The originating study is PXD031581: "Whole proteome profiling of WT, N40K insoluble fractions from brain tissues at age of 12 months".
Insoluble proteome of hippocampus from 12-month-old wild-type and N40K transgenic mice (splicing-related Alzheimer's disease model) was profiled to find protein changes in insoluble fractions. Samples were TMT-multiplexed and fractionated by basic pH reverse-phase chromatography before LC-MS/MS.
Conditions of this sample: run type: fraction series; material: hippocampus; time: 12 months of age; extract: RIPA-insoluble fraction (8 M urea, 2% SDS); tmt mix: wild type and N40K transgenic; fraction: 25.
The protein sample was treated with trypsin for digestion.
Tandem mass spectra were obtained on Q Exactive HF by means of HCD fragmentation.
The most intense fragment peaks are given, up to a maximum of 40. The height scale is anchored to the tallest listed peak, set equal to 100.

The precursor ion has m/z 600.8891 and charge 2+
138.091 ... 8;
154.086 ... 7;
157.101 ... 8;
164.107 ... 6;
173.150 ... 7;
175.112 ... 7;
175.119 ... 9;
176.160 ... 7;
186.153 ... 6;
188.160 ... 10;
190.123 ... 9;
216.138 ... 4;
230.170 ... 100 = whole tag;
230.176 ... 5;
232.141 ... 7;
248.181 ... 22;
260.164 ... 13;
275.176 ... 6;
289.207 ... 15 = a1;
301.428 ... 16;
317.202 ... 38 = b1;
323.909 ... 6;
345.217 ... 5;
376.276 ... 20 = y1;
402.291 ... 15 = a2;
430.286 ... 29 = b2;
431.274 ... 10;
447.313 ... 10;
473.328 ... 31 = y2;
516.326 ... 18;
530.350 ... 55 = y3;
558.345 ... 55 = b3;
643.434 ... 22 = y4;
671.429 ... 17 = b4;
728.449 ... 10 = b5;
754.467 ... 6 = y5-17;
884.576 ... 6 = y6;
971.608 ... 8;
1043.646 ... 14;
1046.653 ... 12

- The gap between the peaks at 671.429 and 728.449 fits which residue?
  The residue mass of glycine (G) is 57.021, which matches the gap of 57.020.

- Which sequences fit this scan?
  {"(tmt)-SLQLGPK(tmt)": "secure"}

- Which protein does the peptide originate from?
  Synemin (Synm, Q70IV5), residues 1262 to 1268.

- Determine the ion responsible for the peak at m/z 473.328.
  m/z 473.328 represents y2, namely the last 2 residues (PK), charge 1+.

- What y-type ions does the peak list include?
  y1, y2, y3, y4 and y6.